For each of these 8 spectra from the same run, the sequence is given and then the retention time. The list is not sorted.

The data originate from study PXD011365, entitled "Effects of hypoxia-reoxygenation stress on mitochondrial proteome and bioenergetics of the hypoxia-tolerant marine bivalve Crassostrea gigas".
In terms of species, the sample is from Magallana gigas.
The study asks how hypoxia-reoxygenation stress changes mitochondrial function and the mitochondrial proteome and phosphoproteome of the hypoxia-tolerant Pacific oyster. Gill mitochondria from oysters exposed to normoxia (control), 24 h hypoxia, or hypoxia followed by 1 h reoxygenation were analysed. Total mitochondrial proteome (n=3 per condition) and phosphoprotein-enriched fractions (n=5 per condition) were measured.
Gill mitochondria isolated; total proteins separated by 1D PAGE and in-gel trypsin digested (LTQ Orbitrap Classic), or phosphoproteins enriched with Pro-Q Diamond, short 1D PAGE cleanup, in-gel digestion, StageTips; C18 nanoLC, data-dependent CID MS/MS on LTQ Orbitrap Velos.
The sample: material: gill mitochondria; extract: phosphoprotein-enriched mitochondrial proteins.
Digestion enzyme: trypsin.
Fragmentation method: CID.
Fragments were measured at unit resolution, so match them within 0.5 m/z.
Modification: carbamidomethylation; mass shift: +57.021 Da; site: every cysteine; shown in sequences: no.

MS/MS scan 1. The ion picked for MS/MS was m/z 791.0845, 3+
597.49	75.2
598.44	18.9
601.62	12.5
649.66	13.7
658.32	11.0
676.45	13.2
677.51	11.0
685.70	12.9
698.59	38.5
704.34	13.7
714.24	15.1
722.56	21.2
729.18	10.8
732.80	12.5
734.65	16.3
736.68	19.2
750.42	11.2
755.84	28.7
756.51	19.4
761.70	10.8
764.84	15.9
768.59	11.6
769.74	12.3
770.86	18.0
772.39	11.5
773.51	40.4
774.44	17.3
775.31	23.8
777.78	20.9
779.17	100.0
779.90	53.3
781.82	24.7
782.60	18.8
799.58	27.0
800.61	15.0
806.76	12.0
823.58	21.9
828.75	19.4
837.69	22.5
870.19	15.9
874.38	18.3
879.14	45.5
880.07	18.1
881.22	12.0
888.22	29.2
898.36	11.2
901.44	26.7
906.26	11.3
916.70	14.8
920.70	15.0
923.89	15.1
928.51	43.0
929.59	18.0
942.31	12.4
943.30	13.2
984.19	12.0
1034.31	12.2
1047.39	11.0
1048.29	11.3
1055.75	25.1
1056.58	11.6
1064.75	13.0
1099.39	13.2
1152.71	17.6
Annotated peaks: y5 at 597.49, y6 +T at 698.59, y7 +T at 799.58, y8 +E at 928.51, y13 2+ at 775.31, b6 at 676.45, b7 +F at 823.58, b10 +PTM at 1152.71, b12 2+ +YQ at 722.56, b14 2+ +ET at 837.69, b15 2+ +T at 888.22, b19 2+ at 1099.39, b15-H2O 2+ at 879.14, y5 isotope at 598.44, y7 isotope at 800.61, y8 isotope at 929.59
Best candidate: KFLEGTFPTMYQETTPIVIR [almost certain]
Eluted at 150.8 min

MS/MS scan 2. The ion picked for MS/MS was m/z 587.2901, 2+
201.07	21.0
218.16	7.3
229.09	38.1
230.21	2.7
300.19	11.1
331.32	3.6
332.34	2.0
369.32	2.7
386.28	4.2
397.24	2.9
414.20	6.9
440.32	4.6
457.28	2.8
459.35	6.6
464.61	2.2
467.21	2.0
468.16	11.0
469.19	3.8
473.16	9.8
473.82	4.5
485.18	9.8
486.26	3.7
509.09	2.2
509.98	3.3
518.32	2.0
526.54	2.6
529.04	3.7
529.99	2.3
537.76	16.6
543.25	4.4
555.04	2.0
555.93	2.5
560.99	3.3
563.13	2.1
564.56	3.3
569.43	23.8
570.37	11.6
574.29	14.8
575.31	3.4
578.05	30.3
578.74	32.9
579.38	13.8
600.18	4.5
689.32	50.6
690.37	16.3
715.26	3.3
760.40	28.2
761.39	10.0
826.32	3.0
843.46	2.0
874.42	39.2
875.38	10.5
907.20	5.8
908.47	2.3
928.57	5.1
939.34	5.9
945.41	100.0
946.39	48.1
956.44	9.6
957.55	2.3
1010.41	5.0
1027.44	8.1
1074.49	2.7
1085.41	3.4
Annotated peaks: y2 +AK at 218.16, y3 +I at 331.32, y4 +Q at 459.35, y5 +D at 574.29, y6 +D at 689.32, y7 +A at 760.40, y8 +N at 874.42, y9 +A at 945.41, y9 2+ at 473.16, y10 +E at 1074.49, y10 2+ at 537.76, b2 +VE at 229.09, b3 +A at 300.19, b4 +N at 414.20, b5 +A at 485.18, b6 +D at 600.18, b7 +D at 715.26, b8 +Q at 843.46, b9 +I at 956.44, b10 +A at 1027.44, b4-NH3 at 397.24, b5-H2O at 467.21, b5-NH3 at 468.16, b8-NH3 at 826.32, b9-NH3 at 939.34, b10-NH3 at 1010.41, a4 at 386.28, a5 at 457.28, a2 or y2-NH3 at 201.07, precursor-H2O 2+ at 578.74, b5-NH3 isotope at 469.19, b5 isotope at 486.26, y5 isotope at 575.31, y6 isotope at 690.37, y7 isotope at 761.39, y8 isotope at 875.38, y9 isotope at 946.39, b9 isotope at 957.55
Best candidate: VEANADDQIAK [almost certain]
Eluted at 24.7 min

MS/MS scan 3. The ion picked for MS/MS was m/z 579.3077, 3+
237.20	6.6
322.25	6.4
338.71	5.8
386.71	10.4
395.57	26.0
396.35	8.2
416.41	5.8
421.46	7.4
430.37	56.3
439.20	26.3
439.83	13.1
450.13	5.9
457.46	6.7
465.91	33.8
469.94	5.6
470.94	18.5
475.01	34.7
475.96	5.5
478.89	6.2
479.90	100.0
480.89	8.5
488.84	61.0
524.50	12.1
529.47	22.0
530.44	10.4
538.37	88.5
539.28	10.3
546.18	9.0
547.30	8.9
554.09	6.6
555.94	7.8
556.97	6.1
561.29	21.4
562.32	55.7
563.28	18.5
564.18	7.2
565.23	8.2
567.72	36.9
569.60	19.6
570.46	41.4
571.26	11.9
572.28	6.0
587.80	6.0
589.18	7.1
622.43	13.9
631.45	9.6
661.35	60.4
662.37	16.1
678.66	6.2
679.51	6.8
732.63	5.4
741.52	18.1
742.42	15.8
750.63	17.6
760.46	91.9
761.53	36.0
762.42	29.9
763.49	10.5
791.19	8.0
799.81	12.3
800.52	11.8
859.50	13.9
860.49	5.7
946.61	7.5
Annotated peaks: y5 at 562.32, y6 +V at 661.35, y7 +V at 760.46, y8 +V at 859.50, y8 2+ at 430.37, y9 +S at 946.61, y14 2+ at 750.63, y15 2+ +V at 799.81, b2 +HV at 237.20, b5 +QSH at 589.18, b6 2+ +S at 338.71, b7 2+ +N at 395.57, b8 2+ +S at 439.20, b9 2+ +V at 488.84, b10 2+ +V at 538.37, b11 2+ +V at 587.80, b12 2+ +S at 631.45, y14-H2O 2+ at 741.52, b9-H2O 2+ at 479.90, b10-H2O 2+ at 529.47, b12-H2O 2+ at 622.43, a5 at 561.29, y5 isotope at 563.28, y6 isotope at 662.37, y7 isotope at 761.53, y8 isotope at 860.49
Best candidate: HVQSHSNSVVVSLQSK [almost certain]
Eluted at 23.5 min

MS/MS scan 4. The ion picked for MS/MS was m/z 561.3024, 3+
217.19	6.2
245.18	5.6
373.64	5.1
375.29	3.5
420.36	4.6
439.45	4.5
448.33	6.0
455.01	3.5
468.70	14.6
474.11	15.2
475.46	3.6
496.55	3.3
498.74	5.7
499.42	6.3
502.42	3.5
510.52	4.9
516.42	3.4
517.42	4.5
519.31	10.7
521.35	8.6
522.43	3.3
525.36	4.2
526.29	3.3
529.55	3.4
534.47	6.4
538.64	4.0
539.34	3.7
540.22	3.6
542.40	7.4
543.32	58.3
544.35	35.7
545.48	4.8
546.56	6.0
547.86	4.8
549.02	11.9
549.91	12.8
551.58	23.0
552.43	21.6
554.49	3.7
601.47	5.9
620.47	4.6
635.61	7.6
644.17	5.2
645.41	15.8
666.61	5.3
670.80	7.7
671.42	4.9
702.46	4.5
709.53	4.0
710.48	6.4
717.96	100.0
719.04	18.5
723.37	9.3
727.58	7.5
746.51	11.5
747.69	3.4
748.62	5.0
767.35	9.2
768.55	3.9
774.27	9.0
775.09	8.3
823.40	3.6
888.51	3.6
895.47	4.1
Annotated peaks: y6 at 645.41, y7 +T at 746.51, y10 2+ +ENL at 551.58, y11 2+ +V at 601.47, b2 +M(+15.99)P at 245.18, b7 at 823.40, b8 2+ +L at 468.70, b9 2+ +T at 519.31, b13 2+ at 717.96, a2 at 217.19, y7 isotope at 747.69
Best candidate: M(+15.99)PHVVENLTGINITK [almost certain]
Eluted at 74.6 min

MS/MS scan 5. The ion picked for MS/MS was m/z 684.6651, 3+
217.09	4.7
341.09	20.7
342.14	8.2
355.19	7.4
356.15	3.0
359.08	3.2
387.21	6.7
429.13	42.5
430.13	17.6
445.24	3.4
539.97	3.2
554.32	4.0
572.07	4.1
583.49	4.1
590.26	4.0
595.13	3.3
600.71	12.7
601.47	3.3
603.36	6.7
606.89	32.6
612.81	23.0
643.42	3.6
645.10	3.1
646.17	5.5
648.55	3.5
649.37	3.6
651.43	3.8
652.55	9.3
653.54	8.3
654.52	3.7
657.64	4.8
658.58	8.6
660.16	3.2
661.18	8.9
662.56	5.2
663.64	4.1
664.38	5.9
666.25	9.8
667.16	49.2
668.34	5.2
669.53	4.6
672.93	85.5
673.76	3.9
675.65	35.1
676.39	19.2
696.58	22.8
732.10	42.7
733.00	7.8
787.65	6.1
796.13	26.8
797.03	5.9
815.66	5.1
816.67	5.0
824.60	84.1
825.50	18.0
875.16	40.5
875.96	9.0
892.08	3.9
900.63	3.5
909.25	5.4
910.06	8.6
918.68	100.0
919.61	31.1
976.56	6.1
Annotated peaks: y9 at 976.56, y11 2+ +QT at 603.36, y13 2+ +SV at 696.58, y14 2+ +A at 732.10, y15 2+ +Q at 796.13, y16 2+ +G at 824.60, y17 2+ +T at 875.16, y18 2+ +S at 918.68, y18 3+ at 612.81, b2 +TD at 217.09, b6 at 590.26, b7 +A at 661.18, b4-H2O at 387.21
Best candidate: TDSTGQASVQTSDKVQSNAK [almost certain]
Eluted at 21.5 min

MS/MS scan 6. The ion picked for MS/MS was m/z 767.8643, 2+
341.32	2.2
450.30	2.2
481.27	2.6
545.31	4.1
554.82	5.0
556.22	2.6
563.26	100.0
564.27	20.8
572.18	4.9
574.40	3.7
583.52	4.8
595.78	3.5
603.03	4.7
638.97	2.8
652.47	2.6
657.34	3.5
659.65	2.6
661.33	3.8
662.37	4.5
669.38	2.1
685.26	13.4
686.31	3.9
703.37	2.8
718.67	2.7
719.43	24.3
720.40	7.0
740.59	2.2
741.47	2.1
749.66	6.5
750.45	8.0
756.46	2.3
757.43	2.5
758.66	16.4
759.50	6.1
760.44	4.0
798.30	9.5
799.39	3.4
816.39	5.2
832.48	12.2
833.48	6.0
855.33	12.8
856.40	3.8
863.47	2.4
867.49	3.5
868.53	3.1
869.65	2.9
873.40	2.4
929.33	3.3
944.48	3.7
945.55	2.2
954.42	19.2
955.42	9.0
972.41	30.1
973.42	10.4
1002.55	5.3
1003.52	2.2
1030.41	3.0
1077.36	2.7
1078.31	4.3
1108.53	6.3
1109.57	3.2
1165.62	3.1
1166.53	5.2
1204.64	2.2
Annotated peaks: y5 at 563.26, y6 +V at 662.37, y7 +G at 719.43, y8 +L at 832.48, y10 +GL at 1002.55, b8 at 816.39, b9 +G at 873.40, b10 +V at 972.41, y5-H2O at 545.31, b6-H2O at 572.18, b7-H2O at 685.26, b8-H2O at 798.30, b9-H2O at 855.33, b10-H2O at 954.42, a10 at 944.48, precursor-H2O 2+ at 758.66, y5 isotope at 564.27, b7-H2O isotope at 686.31, y7 isotope at 720.40, b8-H2O isotope at 799.39, y8 isotope at 833.48, b9-H2O isotope at 856.40, b10-H2O isotope at 955.42, b10 isotope at 973.42, y10 isotope at 1003.52
Best candidate: EEGGCGLLGVPFDGK [almost certain]
Eluted at 107.2 min

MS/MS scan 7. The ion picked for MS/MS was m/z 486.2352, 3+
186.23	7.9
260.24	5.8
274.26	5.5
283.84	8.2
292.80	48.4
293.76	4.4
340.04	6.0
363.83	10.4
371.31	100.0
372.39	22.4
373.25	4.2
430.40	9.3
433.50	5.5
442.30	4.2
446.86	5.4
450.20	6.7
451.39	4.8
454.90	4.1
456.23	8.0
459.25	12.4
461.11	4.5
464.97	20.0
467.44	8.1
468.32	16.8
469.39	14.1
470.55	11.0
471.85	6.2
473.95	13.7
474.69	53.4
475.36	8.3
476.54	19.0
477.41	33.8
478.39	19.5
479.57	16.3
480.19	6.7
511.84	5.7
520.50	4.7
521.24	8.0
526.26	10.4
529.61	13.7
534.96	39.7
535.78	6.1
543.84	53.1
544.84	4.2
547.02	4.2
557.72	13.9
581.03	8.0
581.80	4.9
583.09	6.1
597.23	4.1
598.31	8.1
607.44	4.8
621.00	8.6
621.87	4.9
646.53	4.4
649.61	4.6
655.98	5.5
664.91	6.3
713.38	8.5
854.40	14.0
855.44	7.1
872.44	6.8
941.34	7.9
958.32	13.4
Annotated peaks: y3 +PVR at 371.31, y5 +NL at 598.31, y6 +D at 713.38, y11 2+ at 664.91, b5 at 597.23, b7 2+ +M(+15.99)D at 430.40, b9 2+ +NL at 543.84, b6-H2O 2+ at 363.83, b9-H2O 2+ at 534.96, a4 at 468.32, y3 isotope at 372.39
Best candidate: KYGM(+15.99)TM(+15.99)DNLPVR [almost certain]
Eluted at 31.8 min

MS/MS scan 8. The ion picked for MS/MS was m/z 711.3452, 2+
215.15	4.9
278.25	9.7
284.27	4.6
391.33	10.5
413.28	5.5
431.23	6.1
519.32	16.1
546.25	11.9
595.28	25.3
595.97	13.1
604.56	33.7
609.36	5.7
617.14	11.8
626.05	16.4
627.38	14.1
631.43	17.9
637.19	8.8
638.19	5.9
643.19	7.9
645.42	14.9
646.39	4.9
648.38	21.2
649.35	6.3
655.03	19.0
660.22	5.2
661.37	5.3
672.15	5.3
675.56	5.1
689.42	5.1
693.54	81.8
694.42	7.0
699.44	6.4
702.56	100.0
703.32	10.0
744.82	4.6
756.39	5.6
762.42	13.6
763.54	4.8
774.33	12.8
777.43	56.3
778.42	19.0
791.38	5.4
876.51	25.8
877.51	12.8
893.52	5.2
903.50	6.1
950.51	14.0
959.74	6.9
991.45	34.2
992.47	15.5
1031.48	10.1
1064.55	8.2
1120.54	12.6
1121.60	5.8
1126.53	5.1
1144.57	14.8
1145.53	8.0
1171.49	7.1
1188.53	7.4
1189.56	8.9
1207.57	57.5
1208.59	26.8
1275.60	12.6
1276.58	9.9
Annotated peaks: y2 +MK at 278.25, y3 +I at 391.33, y4 +Q at 519.32, y5 +E at 648.38, y6 +E at 777.43, y7 +V at 876.51, y8 +D at 991.45, y9 +E at 1120.54, y10 +S at 1207.57, y10 2+ at 604.56, y11 2+ +T at 655.03, b2 +LT at 215.15, b4 +SE at 431.23, b5 +D at 546.25, b6 +V at 645.42, b7 +E at 774.33, b8 +E at 903.50, b9 +Q at 1031.48, b10 +I at 1144.57, b11 +M at 1275.60, y5-NH3 at 631.43, y10-H2O at 1189.56, y10-H2O 2+ at 595.28, b3-H2O at 284.27, b4-H2O at 413.28, b6-H2O at 627.38, b7-H2O at 756.39, b10-H2O at 1126.53, precursor-H2O 2+ at 702.56, b6 isotope at 646.39, y5 isotope at 649.35, y6 isotope at 778.42, y7 isotope at 877.51, y8 isotope at 992.47, y9 isotope at 1121.60, b10 isotope at 1145.53, y10 isotope at 1208.59, b11 isotope at 1276.58
Best candidate: LTSEDVEEQIMK [almost certain]
Eluted at 93.6 min